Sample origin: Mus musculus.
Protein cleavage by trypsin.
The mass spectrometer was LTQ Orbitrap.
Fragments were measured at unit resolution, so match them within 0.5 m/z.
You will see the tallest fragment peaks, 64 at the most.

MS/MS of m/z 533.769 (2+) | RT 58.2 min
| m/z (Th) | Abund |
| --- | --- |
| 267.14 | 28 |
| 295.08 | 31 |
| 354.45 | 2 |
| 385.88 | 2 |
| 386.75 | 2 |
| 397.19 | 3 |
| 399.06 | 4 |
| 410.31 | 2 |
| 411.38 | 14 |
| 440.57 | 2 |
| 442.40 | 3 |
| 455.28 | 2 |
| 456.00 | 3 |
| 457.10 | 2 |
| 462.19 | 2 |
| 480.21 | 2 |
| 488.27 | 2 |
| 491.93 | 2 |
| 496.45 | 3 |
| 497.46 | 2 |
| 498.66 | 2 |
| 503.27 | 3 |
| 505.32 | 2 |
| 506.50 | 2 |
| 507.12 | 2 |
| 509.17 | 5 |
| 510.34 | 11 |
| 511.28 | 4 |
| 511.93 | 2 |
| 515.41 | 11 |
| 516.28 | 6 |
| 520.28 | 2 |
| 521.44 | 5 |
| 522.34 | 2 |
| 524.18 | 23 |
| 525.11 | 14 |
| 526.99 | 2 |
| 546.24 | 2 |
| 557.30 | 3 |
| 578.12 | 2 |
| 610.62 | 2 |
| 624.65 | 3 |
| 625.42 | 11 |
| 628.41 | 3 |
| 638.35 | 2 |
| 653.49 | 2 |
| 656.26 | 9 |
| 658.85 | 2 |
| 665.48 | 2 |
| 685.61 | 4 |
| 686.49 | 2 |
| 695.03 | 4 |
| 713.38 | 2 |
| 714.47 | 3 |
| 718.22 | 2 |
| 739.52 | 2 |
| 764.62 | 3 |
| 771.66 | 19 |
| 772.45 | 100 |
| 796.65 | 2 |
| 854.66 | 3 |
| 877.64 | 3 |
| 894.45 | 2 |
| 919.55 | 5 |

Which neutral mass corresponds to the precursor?
1065.523 Da [(m/z − 1.00728) × 2].

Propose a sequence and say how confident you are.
{"FFFDVGSNK(+6.02)": 0.99}

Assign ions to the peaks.
y3: 354.45
y4: 411.38
y5: 510.34
y6: 625.42
y7: 772.45
y8: 919.55
b2: 295.08
b3: 442.40
b4: 557.30
b5: 656.26
b6: 713.38
y2 or a2: 267.14
y5+i: 511.28

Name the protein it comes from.
Transcriptional activator protein Pur-alpha (Pura, P42669), residues 230 to 238.

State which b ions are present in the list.
b2, b3, b4, b5 and b6.

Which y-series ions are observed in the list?
y3, y4, y5, y6, y7 and y8.